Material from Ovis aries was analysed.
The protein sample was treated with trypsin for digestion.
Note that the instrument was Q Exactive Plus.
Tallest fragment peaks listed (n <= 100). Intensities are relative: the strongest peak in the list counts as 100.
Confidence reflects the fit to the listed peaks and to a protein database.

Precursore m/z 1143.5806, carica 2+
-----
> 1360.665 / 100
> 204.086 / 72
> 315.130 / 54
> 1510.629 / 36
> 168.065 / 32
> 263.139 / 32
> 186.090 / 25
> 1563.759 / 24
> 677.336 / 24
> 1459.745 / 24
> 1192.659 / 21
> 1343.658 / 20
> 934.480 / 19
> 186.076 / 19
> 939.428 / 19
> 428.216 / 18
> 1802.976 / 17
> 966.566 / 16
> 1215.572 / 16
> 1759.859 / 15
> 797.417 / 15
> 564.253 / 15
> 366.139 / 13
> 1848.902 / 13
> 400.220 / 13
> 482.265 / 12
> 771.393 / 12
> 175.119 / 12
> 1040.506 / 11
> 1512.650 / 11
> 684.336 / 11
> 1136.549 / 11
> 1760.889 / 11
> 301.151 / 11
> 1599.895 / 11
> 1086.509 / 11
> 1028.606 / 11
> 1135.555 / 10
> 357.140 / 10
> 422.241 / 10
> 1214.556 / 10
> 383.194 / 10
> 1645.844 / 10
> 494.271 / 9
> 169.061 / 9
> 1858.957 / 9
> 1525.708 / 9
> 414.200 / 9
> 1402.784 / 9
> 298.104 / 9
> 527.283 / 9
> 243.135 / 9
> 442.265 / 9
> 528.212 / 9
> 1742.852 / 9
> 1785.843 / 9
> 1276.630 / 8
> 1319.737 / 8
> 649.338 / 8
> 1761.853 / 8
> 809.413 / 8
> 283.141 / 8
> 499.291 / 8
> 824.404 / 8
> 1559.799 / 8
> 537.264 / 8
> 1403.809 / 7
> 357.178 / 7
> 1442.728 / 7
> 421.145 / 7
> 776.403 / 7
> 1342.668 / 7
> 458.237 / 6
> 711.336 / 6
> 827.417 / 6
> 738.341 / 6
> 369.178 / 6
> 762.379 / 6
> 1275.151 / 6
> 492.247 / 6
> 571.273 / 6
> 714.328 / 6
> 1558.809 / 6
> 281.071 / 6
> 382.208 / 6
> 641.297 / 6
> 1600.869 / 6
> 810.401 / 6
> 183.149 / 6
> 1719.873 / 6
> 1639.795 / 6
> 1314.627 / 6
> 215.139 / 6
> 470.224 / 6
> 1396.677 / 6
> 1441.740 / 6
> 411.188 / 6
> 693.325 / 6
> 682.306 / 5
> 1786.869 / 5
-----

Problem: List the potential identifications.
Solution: GQEIVNSVVPQSNHIFDFQK, probability 99%

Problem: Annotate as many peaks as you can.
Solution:
y11: 1360.665
b3: 315.130
b2: 186.090
PQSNHI internal: 677.336
y12: 1459.745
y11-NH3: 1343.658
y7: 934.480
b4: 428.216
y15: 1759.859
y6: 797.417
PQSNH internal: 564.253
a4: 400.220
y13-NH3 2+: 771.393
y5: 684.336
y9 isotope: 1136.549
VNS internal: 301.151
y9: 1135.555
y3: 422.241
y14: 1645.844
b2-NH3: 169.061
y16: 1858.957
b3-NH3: 298.104
b5: 527.283
y15-NH3: 1742.852
b8-H2O: 809.413
VNS-H2O internal: 283.141
a5: 499.291
y4: 537.264
y12-NH3: 1442.728
y11-H2O: 1342.668
b7-NH3: 711.336
b8: 827.417
y13: 1558.809
b8-NH3: 810.401
y12-H2O: 1441.740
b4-NH3: 411.188

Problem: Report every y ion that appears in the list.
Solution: y3, y4, y5, y6, y7, y9, y11, y12, y13, y14, y15 and y16.

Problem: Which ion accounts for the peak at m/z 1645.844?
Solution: What appears at m/z 1645.844 is y14, namely the last 14 residues (SVVPQSNHIFDFQK), charge 1+.

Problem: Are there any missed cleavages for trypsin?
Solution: The peptide contains none.

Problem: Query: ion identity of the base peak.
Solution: m/z 1360.665 corresponds to y11, i.e. the last 11 residues (PQSNHIFDFQK), charge 1+.